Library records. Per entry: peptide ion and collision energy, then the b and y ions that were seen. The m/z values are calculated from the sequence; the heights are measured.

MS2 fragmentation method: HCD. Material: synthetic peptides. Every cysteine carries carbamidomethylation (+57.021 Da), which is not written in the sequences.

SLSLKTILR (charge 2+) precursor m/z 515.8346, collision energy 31
* 175.119 160 "y1"
* 201.123 390 "b2"
* 288.155 330 "b3"
* 288.203 50 "y2"
* 315.719 140 "y5++"
* 372.261 60 "y6++"
* 401.239 10 "b4"
* 401.287 100 "y3"
* 415.777 849 "y7++"
* 472.319 170 "y8++"
* 502.335 709 "y4"
* 630.430 729 "y5"
* 743.514 310 "y6"
* 830.546 999 "y7"
* 856.550 20 "b8"

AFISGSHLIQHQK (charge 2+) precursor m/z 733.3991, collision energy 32
* 147.113 150 "y1"
* 219.113 909 "b2"
* 275.171 170 "y2"
* 412.230 430 "y3"
* 540.289 170 "y4"
* 567.804 480 "y10++"
* 624.346 669 "y11++"
* 653.373 140 "y5"
* 700.341 160 "b7"
* 766.457 150 "y6"
* 813.425 200 "b8"
* 903.516 200 "y7"
* 926.509 430 "b9"
* 1047.569 320 "y9"
* 1054.568 190 "b10"
* 1134.601 999 "y10"
* 1247.686 200 "y11"

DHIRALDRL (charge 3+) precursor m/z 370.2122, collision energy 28
* 132.102 10 "y1"
* 253.093 300 "b2"
* 261.643 60 "b4++"
* 288.203 80 "y2"
* 294.179 210 "y5++"
* 297.161 10 "b5++"
* 353.703 20 "b6++"
* 366.177 20 "b3"
* 372.230 629 "y6++"
* 403.230 110 "y3"
* 411.217 20 "b7++"
* 428.772 999 "y7++"
* 489.267 20 "b8++"
* 497.301 90 "y8++"
* 516.314 50 "y4"
* 587.351 80 "y5"